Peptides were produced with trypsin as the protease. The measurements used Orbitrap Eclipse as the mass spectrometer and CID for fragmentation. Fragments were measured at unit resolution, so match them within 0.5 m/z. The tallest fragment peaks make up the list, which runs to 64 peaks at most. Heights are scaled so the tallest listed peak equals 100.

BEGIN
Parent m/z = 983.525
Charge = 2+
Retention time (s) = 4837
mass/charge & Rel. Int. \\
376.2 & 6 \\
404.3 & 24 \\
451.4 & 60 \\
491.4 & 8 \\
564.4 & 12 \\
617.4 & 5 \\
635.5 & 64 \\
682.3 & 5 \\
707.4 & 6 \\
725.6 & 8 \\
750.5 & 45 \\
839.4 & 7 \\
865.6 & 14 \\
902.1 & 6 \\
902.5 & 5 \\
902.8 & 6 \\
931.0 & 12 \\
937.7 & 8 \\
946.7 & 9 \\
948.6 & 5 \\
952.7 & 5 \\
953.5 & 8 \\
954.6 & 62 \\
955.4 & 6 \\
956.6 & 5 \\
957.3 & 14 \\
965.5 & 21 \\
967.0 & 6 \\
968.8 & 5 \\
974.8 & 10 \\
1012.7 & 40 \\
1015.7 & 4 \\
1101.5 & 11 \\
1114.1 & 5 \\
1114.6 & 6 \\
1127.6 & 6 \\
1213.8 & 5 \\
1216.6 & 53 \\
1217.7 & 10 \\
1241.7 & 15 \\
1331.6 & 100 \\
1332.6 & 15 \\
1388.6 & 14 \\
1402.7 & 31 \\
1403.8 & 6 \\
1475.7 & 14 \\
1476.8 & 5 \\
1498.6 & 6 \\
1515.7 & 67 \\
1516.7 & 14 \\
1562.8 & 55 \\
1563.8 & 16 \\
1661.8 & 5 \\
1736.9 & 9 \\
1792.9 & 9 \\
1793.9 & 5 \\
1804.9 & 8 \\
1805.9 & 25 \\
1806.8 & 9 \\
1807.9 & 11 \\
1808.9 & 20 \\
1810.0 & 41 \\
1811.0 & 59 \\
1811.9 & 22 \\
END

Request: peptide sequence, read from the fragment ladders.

Neutral precursor mass: 1965.035 Da, from m/z 983.525 at charge 2+.

y ladder as read from the C-terminus, with water plus a proton (19.018) as the base:
y1 451.4: +432.4 = K(+304.21)
y2 564.4: +113.0 = L/I
y3 635.5: +71.1 = A
y4 750.5: +115.0 = D
y5 865.6: +115.1 = D
y6 1012.7: +147.1 = F
y7 1127.6: +114.9 = D
y8 1241.7: +114.1 = N
y9 1388.6: +146.9 = F
y10 1475.7: +87.1 = S
y11 1562.8: +87.1 = S
The last y ion falls 403.2 short of MH+, which corresponds to V with the terminal +304.21

b series read N-terminus first; origin at a proton (1.007):
b1 404.3: +403.3 = V with the terminal +304.21
b2 491.4: +87.1 = S
b4 725.6: +234.2 = a gap that fits A + Y, or F + S, or H + P, or M(+15.99) + S (order open)
b5 839.4: +113.8 = N
b6 954.6: +115.2 = D
b7 1101.5: +146.9 = F
b8 1216.6: +115.1 = D
b9 1331.6: +115.0 = D
b10 1402.7: +71.1 = A
b11 1515.7: +113.0 = L/I
Mass difference, last b ion to MH+ minus H2O: 432.3 = K(+304.21)

The matching sequence is [TMTpro]-VSSFNDFDDAIK[TMTpro], which has a calculated mass of 1965.034 Da. Telling L from I takes more than these masses.

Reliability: confident
Explained peaks: 376.2 [a1] | 404.3 [b1] | 451.4 [y1] | 491.4 [b2] | 564.4 [y2] | 635.5 [y3] | 707.4 [b4-H2O] | 725.6 [b4] | 750.5 [y4] | 839.4 [b5] | 865.6 [y5] | 954.6 [b6] | 955.4 [b6 13C] | 974.8 [parent-H2O^2] | 1012.7 [y6] | 1101.5 [b7] | 1127.6 [y7] | 1216.6 [b8] | 1217.7 [b8 13C] | 1241.7 [y8] | 1331.6 [b9] | 1332.6 [b9 13C] | 1388.6 [y9] | 1402.7 [b10] | 1403.8 [b10 13C] | 1475.7 [y10] | 1476.8 [y10 13C] | 1498.6 [b11-NH3] | 1515.7 [b11] | 1516.7 [b11 13C] | 1562.8 [y11] | 1563.8 [y11 13C]